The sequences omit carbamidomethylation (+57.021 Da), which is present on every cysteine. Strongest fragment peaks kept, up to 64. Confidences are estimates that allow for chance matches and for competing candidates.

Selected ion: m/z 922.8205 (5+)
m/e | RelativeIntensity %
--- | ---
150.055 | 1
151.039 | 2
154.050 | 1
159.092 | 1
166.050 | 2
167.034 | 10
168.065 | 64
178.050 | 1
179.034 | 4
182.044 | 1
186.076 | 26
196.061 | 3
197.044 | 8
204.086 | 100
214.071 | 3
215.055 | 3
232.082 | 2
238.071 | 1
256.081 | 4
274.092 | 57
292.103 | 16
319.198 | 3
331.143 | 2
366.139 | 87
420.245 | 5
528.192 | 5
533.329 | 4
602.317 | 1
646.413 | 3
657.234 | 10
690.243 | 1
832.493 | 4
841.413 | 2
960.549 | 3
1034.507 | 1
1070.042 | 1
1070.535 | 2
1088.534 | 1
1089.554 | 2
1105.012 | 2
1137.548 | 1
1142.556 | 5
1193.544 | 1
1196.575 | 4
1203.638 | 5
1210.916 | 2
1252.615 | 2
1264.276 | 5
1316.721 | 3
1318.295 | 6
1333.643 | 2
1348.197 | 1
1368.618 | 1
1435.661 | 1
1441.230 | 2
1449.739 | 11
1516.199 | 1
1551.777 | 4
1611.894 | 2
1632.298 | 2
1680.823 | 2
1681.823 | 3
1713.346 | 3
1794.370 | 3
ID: M(ox)VSHHN(HexNAc4Hex5NeuAc1)LTTGATLINEQWLLTTAK via the M+1 peak
Match confidence: probable
Modified residues: oxidation on M1 and an N-glycan of composition HexNAc4Hex5NeuAc1 on N6
Chemical formula: C191H310N38O90S
Share of listed intensity explained: 81%
Bonds covered: 8 of 23
Measured neutral mass: 4609.066 Da (M+1 peak)
Peak identities:
159.092  immonium W
168.065  HexNAc-2H2O
186.076  HexNAc-H2O
204.086  HexNAc
274.092  NeuAc-H2O
292.103  NeuAc
319.198  y3
366.139  HexHexNAc
420.245  y4
528.192  Hex2HexNAc
533.329  y5
602.317  y10²⁺
646.413  y6
657.234  HexHexNAcNeuAc
832.493  y7
960.549  y8
1088.534  Y3³⁺
1142.556  Y4³⁺
1196.575  Y5³⁺
1203.638  y10
1316.721  y11
1348.197  Y0²⁺
1449.739  Y1²⁺
1632.298  Y3²⁺
1794.370  Y5²⁺

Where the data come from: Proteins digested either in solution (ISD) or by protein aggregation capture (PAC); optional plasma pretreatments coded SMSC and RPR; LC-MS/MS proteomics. Recorded for this sample: material: plasma. Proteins were digested with trypsin. Fragmentation by HCD.